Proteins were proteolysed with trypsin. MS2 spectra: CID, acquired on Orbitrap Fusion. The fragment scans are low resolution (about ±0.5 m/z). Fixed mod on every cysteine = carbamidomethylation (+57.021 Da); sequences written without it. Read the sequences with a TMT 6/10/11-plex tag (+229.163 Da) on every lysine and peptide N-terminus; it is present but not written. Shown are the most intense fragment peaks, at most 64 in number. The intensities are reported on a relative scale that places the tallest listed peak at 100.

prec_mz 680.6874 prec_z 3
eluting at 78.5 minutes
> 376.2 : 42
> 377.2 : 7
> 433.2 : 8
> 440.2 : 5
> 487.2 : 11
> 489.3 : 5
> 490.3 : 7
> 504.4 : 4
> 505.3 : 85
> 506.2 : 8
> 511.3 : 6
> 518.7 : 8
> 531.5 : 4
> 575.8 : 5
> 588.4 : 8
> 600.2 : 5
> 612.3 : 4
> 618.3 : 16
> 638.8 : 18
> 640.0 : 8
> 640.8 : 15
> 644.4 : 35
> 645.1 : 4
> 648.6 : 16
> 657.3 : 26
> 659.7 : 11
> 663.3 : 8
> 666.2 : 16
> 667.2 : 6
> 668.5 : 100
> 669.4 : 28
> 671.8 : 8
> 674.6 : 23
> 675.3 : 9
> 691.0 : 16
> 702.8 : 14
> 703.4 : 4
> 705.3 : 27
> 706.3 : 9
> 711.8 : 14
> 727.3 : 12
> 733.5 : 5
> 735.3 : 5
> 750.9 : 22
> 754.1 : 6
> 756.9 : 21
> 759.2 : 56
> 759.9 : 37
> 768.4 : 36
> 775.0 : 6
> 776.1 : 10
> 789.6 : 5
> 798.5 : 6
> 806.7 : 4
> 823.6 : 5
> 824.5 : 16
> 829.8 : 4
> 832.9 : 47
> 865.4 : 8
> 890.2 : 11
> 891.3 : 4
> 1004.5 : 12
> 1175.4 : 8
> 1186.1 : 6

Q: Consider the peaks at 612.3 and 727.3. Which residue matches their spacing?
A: Subtraction gives 115.0, which matches the residue mass of aspartate (D) (115.0).

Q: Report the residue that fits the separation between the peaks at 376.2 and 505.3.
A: The step is 129.1; glutamate (E) has residue mass 129.0 and matches it.

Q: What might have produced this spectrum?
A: PLATDYNGNCSLEK
Certainty: 99%

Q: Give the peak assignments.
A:
  376.2 y1
  377.2 y1 13C
  433.2 y5²⁺
  440.2 b2
  487.2 y2-H2O
  490.3 y6²⁺
  505.3 y2
  506.2 y2 13C
  511.3 b3
  518.7 y7²⁺
  575.8 y8²⁺
  588.4 b9²⁺
  600.2 y3-H2O
  612.3 b4
  618.3 y3
  657.3 y9²⁺
  668.5 b10²⁺
  674.6 precursor-H2O³⁺
  702.8 b11-H2O²⁺
  705.3 y4
  706.3 y4 13C
  711.8 b11²⁺
  727.3 b5
  759.2 b12-H2O²⁺
  768.4 b12²⁺
  832.9 b13²⁺
  865.4 y5
  890.2 b6
  891.3 b6 13C
  1004.5 b7
  1175.4 b9